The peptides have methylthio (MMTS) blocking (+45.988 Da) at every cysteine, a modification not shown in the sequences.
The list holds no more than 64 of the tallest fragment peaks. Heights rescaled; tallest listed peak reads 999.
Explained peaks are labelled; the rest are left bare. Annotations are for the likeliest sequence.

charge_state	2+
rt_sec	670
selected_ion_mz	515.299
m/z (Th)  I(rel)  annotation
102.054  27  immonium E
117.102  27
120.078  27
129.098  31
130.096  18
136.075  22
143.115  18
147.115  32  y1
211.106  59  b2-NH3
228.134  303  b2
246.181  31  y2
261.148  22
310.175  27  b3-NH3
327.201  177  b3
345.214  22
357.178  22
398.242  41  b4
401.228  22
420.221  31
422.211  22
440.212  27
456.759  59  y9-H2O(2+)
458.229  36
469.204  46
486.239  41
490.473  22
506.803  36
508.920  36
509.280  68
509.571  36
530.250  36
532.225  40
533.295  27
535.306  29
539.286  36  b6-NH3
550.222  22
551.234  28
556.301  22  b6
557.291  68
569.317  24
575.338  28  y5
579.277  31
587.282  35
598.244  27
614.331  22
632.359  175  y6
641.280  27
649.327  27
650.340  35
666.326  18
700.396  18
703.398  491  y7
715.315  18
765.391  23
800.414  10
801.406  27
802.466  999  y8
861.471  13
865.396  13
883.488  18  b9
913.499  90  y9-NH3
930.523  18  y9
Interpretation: VQVAGTEVVK
Conf.: 99%
Mods: none
Matched intensity: 68%
Bonds covered: 8 of 9
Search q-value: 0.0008
Stretches of unproven order: E7-V8

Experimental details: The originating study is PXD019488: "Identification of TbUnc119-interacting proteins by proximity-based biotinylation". The sample under study is from Trypanosoma brucei. Recorded for this sample: strain: procyclic form; material: cells; genotype: N-terminal BioID2 fusion of TbUnc119 (3HA-BioID2-TbUnc119), cumate-inducible; treatment: proximity biotinylation bait: TbUnc119; extract: streptavidin affinity-purified biotinylated proteins, on-bead trypsin digest. The protease used was trypsin. MS instrument: TripleTOF 5600.